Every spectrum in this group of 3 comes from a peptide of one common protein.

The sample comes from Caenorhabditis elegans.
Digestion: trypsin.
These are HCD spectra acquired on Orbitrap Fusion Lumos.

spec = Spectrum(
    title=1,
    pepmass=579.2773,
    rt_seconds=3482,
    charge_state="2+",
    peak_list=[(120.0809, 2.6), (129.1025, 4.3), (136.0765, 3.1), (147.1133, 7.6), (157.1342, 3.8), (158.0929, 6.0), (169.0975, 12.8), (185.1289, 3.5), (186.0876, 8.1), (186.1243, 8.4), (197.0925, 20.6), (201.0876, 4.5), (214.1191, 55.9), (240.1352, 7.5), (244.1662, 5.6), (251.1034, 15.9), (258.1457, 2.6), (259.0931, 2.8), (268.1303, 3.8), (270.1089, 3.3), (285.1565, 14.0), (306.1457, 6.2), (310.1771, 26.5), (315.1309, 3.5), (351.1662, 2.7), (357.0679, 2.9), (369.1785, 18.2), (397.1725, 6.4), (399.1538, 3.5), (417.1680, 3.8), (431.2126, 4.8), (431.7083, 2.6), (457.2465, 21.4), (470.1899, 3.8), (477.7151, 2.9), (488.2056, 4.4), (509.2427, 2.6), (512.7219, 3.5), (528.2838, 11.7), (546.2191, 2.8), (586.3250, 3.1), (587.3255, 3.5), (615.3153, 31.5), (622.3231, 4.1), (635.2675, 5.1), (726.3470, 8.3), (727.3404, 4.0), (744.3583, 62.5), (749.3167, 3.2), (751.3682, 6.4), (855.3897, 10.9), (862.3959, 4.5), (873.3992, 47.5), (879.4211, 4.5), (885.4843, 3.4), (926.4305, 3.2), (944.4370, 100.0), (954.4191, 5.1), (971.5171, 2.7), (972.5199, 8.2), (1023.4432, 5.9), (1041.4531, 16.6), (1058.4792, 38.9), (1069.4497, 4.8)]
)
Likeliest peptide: VNAEESAFYK
Confidence in the match: firm, 99%
Peak assignments:
944.4370: y8
744.3583: y6
214.1191: b2
873.3992: y7
1058.4792: y9
615.3153: y5
310.1771: y2
457.2465: y3
197.0925: b2-NH3
1041.4531: y9-NH3
285.1565: b3
528.2838: y4
855.3897: y7-H2O
186.1243: a2
726.3470: y6-H2O
186.0876: internal NA
147.1133: y1
397.1725: b4-NH3
306.1457: internal SAF
158.0929: internal NA-CO
201.0876: internal AE
129.1025: y1-H2O
268.1303: b3-NH3
315.1309: internal NAE
926.4305: y8-H2O
136.0765: imm(Y)
259.0931: internal EE
120.0809: imm(F)

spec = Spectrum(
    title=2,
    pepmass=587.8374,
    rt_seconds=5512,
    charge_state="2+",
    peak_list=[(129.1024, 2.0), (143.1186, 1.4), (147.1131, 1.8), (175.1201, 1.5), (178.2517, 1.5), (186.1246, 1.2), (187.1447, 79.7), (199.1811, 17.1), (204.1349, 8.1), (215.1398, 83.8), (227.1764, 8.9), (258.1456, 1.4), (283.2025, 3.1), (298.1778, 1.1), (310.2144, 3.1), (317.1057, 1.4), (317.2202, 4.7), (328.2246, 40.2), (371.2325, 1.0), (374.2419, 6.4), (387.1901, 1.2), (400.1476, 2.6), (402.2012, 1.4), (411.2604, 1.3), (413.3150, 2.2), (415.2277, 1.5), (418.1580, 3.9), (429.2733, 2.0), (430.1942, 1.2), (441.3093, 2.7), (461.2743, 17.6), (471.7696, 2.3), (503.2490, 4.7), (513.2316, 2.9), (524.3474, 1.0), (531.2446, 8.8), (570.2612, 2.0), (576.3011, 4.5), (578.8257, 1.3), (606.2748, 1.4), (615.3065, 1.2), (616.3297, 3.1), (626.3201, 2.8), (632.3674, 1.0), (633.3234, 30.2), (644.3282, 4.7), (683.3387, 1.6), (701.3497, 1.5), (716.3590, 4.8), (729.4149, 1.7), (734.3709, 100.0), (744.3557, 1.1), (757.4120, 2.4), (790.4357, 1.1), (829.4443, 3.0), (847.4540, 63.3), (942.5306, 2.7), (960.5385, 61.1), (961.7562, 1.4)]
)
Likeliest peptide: TLLITGDSGIGK
Confidence in the match: firm, 99%
Peak assignments:
734.3709: y8
215.1398: b2
187.1447: a2
847.4540: y9
960.5385: y10
328.2246: b3
633.3234: y7
461.2743: y5
199.1811: internal LL-CO
227.1764: internal LL
204.1349: y2
374.2419: y4
716.3590: y8-H2O
317.2202: y3
576.3011: y6
310.2144: b3-H2O
829.4443: y9-H2O
441.3093: b4
942.5306: y10-H2O
471.7696: y10-H2O^2
413.3150: a4
129.1024: y1-H2O
147.1131: y1
415.2277: y9-H2O^2
258.1456: internal SGI
615.3065: y7-H2O
186.1246: y2-H2O
387.1901: internal ITGD
524.3474: b5-H2O

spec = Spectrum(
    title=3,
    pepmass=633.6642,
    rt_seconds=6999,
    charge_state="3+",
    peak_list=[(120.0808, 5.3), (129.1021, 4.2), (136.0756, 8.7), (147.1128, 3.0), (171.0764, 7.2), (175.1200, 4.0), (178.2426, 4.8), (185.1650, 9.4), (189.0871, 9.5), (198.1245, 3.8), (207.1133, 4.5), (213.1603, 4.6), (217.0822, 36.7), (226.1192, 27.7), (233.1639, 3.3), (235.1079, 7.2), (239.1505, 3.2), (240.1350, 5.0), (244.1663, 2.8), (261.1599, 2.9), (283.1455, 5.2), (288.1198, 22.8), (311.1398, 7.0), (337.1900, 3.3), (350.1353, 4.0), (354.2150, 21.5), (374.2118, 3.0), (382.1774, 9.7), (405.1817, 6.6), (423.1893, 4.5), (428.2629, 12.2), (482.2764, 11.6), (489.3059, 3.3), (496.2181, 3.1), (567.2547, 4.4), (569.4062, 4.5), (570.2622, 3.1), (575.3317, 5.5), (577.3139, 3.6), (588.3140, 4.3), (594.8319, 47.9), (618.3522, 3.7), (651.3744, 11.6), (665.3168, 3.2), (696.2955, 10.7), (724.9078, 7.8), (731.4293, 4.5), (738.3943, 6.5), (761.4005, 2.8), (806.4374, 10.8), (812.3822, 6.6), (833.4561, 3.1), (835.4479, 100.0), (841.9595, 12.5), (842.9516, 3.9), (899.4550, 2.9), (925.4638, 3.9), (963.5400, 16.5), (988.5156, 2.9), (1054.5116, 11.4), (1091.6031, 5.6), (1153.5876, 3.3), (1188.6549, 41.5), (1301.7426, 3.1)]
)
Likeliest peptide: TDAYFLPQKPYFPVGR
Confidence in the match: firm, 99%
Peak assignments:
835.4479: y7
594.8319: y10^2
1188.6549: y10
217.0822: b2
226.1192: internal PQ
288.1198: b3
354.2150: internal PQK
963.5400: y8
841.9595: y14^2
428.2629: y4
651.3744: y11^2
482.2764: y8^2
806.4374: y13^2
382.1774: internal AYF
189.0871: a2
136.0756: imm(Y)
724.9078: y12^2
235.1079: internal AY
311.1398: internal YF
738.3943: y6
1091.6031: y9
575.3317: y5
120.0808: imm(F)
283.1455: internal YF-CO
207.1133: internal AY-CO
350.1353: internal DAY
175.1200: y1
198.1245: internal PQ-CO
233.1639: internal FL-CO
1301.7426: y11
261.1599: internal FL
761.4005: internal PQKPYF

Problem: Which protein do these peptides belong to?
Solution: ABC transporter domain-containing protein (pmp-5, H2L034).

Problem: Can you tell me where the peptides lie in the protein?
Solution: VNAEESAFYK (229-238), TLLITGDSGIGK (409-420), TDAYFLPQKPYFPVGR (444-459).

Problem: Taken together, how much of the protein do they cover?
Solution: That is 38 of 598 residues, so 6%.